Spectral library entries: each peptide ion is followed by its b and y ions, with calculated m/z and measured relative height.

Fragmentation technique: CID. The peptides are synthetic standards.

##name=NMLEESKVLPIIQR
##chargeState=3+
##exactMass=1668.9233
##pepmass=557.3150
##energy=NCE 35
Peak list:
175.12 30 "y1"
246.09 70 "b2"
303.18 30 "y2"
313.70 520 "y5++"
359.17 70 "b3"
370.24 150 "y6++"
416.26 150 "y3"
466.23 180 "b8++"
483.83 40 "y8++"
488.22 60 "b4"
522.77 820 "b9++"
527.34 70 "y9++"
529.35 360 "y4"
571.30 70 "b10++"
591.86 50 "y10++"
617.26 30 "b5"
626.40 1000 "y5"
627.84 130 "b11++"
656.39 240 "y11++"
684.38 30 "b12++"
704.29 60 "b6"
712.93 600 "y12++"
739.48 20 "y6"
748.41 30 "b13++"
778.45 20 "y13++"
832.39 40 "b7"
838.55 20 "y7"
931.46 290 "b8"
966.65 10 "y8"
1044.54 200 "b9"

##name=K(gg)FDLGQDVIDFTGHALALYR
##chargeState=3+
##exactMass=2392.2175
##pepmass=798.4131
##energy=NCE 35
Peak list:
338.18 100 "y2"
390.21 290 "b2"
402.21 20 "b6++"
422.25 150 "y7++"
450.76 60 "y8++"
451.27 190 "y3"
459.72 40 "b7++"
501.28 80 "y9++"
505.24 270 "b3"
509.25 20 "b8++"
522.30 260 "y4"
565.80 50 "b9++"
574.81 270 "y10++"
618.32 390 "b4"
623.31 60 "b10++"
632.33 100 "y11++"
635.39 370 "y5"
675.35 90 "b5"
688.87 280 "y12++"
696.84 20 "b11++"
706.42 440 "y6"
738.40 330 "y13++"
747.37 70 "b12++"
775.88 40 "b13++"
803.40 40 "b6"
843.48 260 "y7"
844.41 240 "b14++"
859.95 160 "y15++"
879.93 260 "b15++"
900.51 480 "y8"
918.43 150 "b7"
936.47 130 "b16++"
945.00 1000 "y17++"
971.99 60 "b17++"
1001.55 290 "y9"
1017.50 120 "b8"
1028.53 100 "b18++"
1076.05 410 "y19++"
1110.06 20 "b19++"
1130.58 70 "b9"
1148.62 180 "y10"
1245.61 140 "b10"
1263.65 260 "y11"
1376.73 120 "y12"
1392.68 20 "b11"
1475.80 30 "y13"
1493.73 20 "b12"
1550.75 20 "b13"
1590.83 10 "y14"

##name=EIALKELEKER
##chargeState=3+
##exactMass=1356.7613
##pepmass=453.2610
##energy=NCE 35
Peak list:
175.12 30 "y1"
216.63 40 "y3++"
243.13 60 "b2"
304.16 40 "y2"
337.70 260 "y5++"
402.22 50 "y6++"
432.26 50 "y3"
466.26 180 "y7++"
522.81 160 "y8++"
558.32 1000 "y9++"
561.30 30 "y4"
592.33 10 "b10++"
614.87 20 "y10++"
684.39 30 "b6"

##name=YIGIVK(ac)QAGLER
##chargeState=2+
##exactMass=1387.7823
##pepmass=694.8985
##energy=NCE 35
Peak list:
277.15 140 "b2"
304.16 140 "y2"
334.18 200 "b3"
417.25 90 "y3"
422.24 30 "y7++"
447.26 160 "b4"
471.77 90 "y8++"
474.27 480 "y4"
528.31 50 "y9++"
545.30 370 "y5"
546.33 200 "b5"
556.82 290 "y10++"
613.37 60 "y11++"
673.36 460 "y6"
716.43 180 "b6"
843.47 770 "y7"
844.49 280 "b7"
915.53 250 "b8"
942.54 1000 "y8"
972.55 90 "b9"
1055.62 80 "y9"
1085.64 140 "b10"
1112.64 570 "y10"
1214.68 100 "b11"

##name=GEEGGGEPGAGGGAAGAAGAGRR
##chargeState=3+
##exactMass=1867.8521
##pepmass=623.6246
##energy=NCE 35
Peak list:
187.07 40 "b2"
316.11 50 "b3"
373.14 20 "b4"
393.72 20 "y9++"
430.16 60 "b5"
457.75 10 "y11++"
486.26 20 "y12++"
487.18 40 "b6"
514.77 130 "y13++"
516.30 10 "y5"
550.29 40 "y14++"
578.80 70 "y15++"
587.34 10 "y6"
616.22 70 "b7"
627.33 270 "y16++"
691.85 230 "y17++"
713.27 10 "b8"
720.36 420 "y18++"
748.87 460 "y19++"
770.30 20 "b9"
777.38 1000 "y20++"
841.33 30 "b10"
841.90 340 "y21++"

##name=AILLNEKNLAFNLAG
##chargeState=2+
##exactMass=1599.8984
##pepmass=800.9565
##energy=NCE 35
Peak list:
298.21 20 "b3"
374.20 40 "y4"
411.30 20 "b4"
521.27 50 "y5"
525.34 10 "b5"
592.31 40 "y6"
614.36 20 "b11++"
652.35 10 "y12++"
654.38 90 "b6"
671.38 290 "b12++"
705.39 30 "y7"
708.90 30 "y13++"
727.92 1000 "b13++"
763.44 540 "b14++"
765.44 20 "y14++"
782.48 20 "b7"
896.52 40 "b8"
947.53 20 "y9"
1009.60 130 "b9"
1076.57 10 "y10"
1080.64 180 "b10"
1190.62 30 "y11"
1227.71 170 "b11"
1341.75 40 "b12"

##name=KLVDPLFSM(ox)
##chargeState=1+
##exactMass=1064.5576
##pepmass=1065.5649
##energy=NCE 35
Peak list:
400.15 70 "y3"
456.28 140 "b4"
610.29 1000 "y5"
666.42 130 "b6"
725.32 120 "y6"
813.49 420 "b7"
824.39 20 "y7"
900.52 330 "b8"
937.47 50 "y8"

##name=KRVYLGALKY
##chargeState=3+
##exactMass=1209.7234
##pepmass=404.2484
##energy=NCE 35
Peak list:
182.08 390 "y1"
212.13 20 "y3++"
247.65 70 "y4++"
274.17 40 "b4++"
276.16 140 "y5++"
285.20 30 "b2"
310.18 120 "y2"
330.71 250 "b5++"
332.71 100 "y6++"
359.22 50 "b6++"
384.27 100 "b3"
394.74 230 "b7++"
423.26 270 "y3"
451.28 170 "b8++"
494.30 170 "y4"
515.33 380 "b9++"
541.82 60 "y9++"
547.34 70 "b4"
551.32 1000 "y5"
660.42 70 "b5"
664.40 70 "y6"
717.44 10 "b6"
788.48 40 "b7"
901.56 150 "b8"

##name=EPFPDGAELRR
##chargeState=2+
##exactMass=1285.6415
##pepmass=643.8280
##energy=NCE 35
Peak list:
227.10 46 "b2"
322.70 23 "y5++"
351.21 529 "y6++"
374.17 46 "b3"
444.30 149 "y3"
457.25 149 "y8++"
530.78 253 "y9++"
556.77 80 "b10++"
573.35 57 "y4"
579.31 1000 "y10++"
586.25 138 "b5"
701.41 540 "y6"
714.31 11 "b7"
843.35 69 "b8"
913.48 69 "y8"
956.44 23 "b9"
1060.55 103 "y9"
1112.54 92 "b10"